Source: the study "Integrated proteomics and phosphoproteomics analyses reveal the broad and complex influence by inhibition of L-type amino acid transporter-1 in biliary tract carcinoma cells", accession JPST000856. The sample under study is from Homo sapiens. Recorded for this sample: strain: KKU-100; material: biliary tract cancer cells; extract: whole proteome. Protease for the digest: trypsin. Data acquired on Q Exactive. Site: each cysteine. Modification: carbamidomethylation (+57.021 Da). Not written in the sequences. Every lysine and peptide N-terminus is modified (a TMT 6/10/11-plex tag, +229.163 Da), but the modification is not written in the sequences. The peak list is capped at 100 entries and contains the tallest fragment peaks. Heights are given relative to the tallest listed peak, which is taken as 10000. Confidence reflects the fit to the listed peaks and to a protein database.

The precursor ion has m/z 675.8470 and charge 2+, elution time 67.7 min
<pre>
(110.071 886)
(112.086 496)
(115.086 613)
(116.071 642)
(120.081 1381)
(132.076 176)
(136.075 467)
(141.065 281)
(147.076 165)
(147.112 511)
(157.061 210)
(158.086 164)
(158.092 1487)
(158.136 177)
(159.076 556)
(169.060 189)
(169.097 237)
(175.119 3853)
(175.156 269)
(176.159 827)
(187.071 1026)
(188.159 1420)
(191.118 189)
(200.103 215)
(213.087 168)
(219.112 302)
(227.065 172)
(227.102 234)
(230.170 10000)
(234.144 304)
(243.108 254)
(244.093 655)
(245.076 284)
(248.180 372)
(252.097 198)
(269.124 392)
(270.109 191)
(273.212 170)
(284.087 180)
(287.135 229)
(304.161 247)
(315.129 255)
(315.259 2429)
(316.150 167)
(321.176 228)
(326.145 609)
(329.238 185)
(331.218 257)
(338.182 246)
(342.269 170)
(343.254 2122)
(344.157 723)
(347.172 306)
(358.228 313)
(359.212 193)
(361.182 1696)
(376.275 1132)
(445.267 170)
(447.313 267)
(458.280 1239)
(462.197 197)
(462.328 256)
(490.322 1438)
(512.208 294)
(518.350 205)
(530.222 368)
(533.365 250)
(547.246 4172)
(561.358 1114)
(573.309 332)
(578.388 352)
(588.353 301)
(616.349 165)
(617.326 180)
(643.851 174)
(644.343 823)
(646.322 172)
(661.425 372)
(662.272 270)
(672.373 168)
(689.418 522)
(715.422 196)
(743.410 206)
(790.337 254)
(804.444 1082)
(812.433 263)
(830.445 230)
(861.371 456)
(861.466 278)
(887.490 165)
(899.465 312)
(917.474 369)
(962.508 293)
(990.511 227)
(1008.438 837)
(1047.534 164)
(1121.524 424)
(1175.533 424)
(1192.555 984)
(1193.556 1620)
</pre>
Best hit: IFAQDGEGQ(+0.98)R, confident, 99%
Modified residues: deamidation on Q9
Precursor mass error: +1.2 ppm
Backbone bonds with an ion: 9 of 9
Source protein: Filamin-B (FLNB, O75369)
Position in protein: 682-691
Order not shown by the fragments: none
Annotation:
m/z 112.09: immonium R-NH3
m/z 120.08: immonium F
m/z 158.09: y1-NH3+
m/z 159.08: internal GE-CO
m/z 169.06: internal GE-H2O
m/z 175.12: y1+
m/z 187.07: internal GE
m/z 191.12: internal FA-CO
m/z 200.10: internal AQ
m/z 219.11: internal FA
m/z 230.17: cleaved tag
m/z 244.09: internal QD
m/z 287.14: y2-NH3+
m/z 304.16: y2+
m/z 315.13: internal AQD
m/z 315.26: a1+
m/z 343.25: b1+
m/z 344.16: y3-NH3+
m/z 347.17: internal FAQ
m/z 361.18: y3+
m/z 462.20: internal FAQD
m/z 462.33: a2+
m/z 490.32: b2+
m/z 530.22: y5-NH3+
m/z 533.37: a3+
m/z 547.25: y5+
m/z 561.36: b3+
m/z 661.43: a4+
m/z 662.27: y6+
m/z 689.42: b4+
m/z 790.34: y7+
m/z 804.44: b5+
m/z 861.37: y8+
m/z 861.47: b6+
m/z 962.51: a7+
m/z 990.51: b7+
m/z 1008.44: y9+
m/z 1047.53: b8+